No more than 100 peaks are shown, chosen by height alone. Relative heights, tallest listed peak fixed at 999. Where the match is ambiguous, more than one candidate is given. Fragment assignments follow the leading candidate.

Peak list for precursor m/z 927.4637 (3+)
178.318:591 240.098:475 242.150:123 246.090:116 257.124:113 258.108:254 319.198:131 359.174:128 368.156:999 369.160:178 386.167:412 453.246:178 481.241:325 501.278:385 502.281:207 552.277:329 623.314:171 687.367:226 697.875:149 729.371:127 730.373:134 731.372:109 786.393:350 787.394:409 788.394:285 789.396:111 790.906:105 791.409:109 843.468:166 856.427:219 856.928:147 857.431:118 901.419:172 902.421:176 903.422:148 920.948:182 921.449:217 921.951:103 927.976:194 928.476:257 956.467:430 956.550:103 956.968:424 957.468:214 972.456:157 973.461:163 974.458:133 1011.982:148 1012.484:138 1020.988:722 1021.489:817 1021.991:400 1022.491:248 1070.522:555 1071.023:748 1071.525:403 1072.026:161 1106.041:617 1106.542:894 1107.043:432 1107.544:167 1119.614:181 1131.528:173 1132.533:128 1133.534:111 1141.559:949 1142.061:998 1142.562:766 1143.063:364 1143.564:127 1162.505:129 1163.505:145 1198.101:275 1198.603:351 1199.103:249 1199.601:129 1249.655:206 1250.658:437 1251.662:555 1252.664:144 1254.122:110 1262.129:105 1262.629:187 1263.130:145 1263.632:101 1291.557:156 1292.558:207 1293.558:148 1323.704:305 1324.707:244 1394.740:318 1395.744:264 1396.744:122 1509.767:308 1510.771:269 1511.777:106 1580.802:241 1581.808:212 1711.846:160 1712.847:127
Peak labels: b2-H2O 240.098; int(QI) 242.150; int(QQ) 257.124; b2 258.108; y3 319.198; b3-H2O 368.156; b3-H2O isotope 369.160; b3 386.167; b4-H2O 481.241; b5-H2O 552.277; b6-H2O 623.314; y7 687.367; y13++ 697.875; y15++ 790.906; y15++ isotope 791.409; y8 843.468; y16++ 856.427; y16++ isotope 856.928; y16++ 2nd isotope 857.431; y17++ 920.948; y17++ isotope 921.449; y17++ 2nd isotope 921.951; y18++ 956.467; y9 956.550; y18++ isotope 956.968; y18++ 2nd isotope 957.468; y19-H2O++ 1011.982; y19-H2O++ isotope 1012.484; y19++ 1020.988; y19++ isotope 1021.489; y19++ 2nd isotope 1021.991; y19++ 3rd isotope 1022.491; y20++ 1070.522; y20++ isotope 1071.023; y20++ 2nd isotope 1071.525; y20++ 3rd isotope 1072.026; y21++ 1106.041; y21++ isotope 1106.542; y21++ 2nd isotope 1107.043; y21++ 3rd isotope 1107.544; y10 1119.614; y22++ 1141.559; y22++ isotope 1142.061; y22++ 2nd isotope 1142.562; y22++ 3rd isotope 1143.063; y23++ 1198.101; y23++ isotope 1198.603; y23++ 2nd isotope 1199.103; y23++ 3rd isotope 1199.601; y11-NH3 1249.655; y24++ 1262.129; y24++ isotope 1262.629; y24++ 2nd isotope 1263.130; y24++ 3rd isotope 1263.632; y12 1323.704; y12 isotope 1324.707; y13 1394.740; y13 isotope 1395.744; y13 2nd isotope 1396.744; y14 1509.767; y14 isotope 1510.771; y14 2nd isotope 1511.777; y15 1580.802; y15 isotope 1581.808; y16 1711.846; y16 isotope 1712.847
Peptide call: EQQIAAVEAEMADAGFYLRPAAETAK (90%)
Modified residues: none
Monoisotopic mass: 2779.3487 Da
Precursor mass error: +7.4 ppm
Share of listed intensity explained: 74%
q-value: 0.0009
Precursor neutral mass: 2779.369 Da
Order not shown by the fragments: E1-Q2, G15-F16, P20-E23, T24-K26

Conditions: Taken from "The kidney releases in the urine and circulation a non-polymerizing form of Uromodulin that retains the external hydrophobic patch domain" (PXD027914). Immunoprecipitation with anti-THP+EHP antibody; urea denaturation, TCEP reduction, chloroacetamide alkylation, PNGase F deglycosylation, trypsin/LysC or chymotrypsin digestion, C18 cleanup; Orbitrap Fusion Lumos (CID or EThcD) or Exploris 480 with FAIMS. Sample conditions: organism: Homo sapiens; method: Orbitrap Fusion Lumos, trypsin digest, EThcD. The protease used was trypsin. The fragments were produced by HCD.